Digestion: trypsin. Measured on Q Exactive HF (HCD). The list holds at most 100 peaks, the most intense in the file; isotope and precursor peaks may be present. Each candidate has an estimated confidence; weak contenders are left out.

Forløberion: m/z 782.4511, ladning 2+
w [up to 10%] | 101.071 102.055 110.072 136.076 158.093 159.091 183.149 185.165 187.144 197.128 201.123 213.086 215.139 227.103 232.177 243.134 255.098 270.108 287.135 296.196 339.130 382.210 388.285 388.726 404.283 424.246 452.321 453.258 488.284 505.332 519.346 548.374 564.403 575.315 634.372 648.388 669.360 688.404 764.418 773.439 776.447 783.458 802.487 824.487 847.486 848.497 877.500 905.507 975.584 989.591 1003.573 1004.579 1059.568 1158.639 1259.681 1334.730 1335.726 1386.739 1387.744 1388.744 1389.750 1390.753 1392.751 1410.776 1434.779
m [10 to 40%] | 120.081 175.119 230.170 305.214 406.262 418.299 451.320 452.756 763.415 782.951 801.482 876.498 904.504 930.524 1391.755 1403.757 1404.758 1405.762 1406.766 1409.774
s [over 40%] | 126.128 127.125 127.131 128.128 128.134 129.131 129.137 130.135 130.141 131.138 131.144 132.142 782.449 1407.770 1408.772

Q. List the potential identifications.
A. (+304.21)-TVEEIISALER, 0.99

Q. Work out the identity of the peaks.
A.
  102.06 Imm-E
  126.13 reporter
  127.13 reporter
  127.13 reporter
  128.13 reporter
  128.13 reporter
  129.13 reporter
  129.14 reporter
  130.14 reporter
  130.14 reporter
  131.14 reporter
  131.14 reporter
  132.14 reporter
  158.09 y(1)-17
  175.12 y(1)
  287.14 y(2)-17
  305.21 intact tag
  406.26 b(1)
  488.28 y(4)
  505.33 b(2)
  575.32 y(5)
  634.37 b(3)
  688.40 y(6)
  763.42 b(4)
  764.42 b(4) 13C
  773.44 parent-18(2+)
  782.45 parent(2+)
  782.95 parent(2+) 13C
  783.46 parent(2+) 13C2
  801.48 y(7)
  802.49 y(7) 13C
  876.50 b(5)
  877.50 b(5) 13C
  930.52 y(8)
  989.59 b(6)
  1059.57 y(9)
  1158.64 y(10)

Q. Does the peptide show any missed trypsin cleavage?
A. No site was missed.

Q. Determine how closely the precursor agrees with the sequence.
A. Since the calculated m/z is 782.4493, the error works out to +2.3 ppm.

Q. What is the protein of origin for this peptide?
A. 3-hydroxyisobutyryl-CoA hydrolase 1 (CHY1, Q9LKJ1), residues 246 to 256; number of other genes with the same peptide: 2.

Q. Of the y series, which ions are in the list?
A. y1, y4, y5, y6, y7, y8, y9 and y10.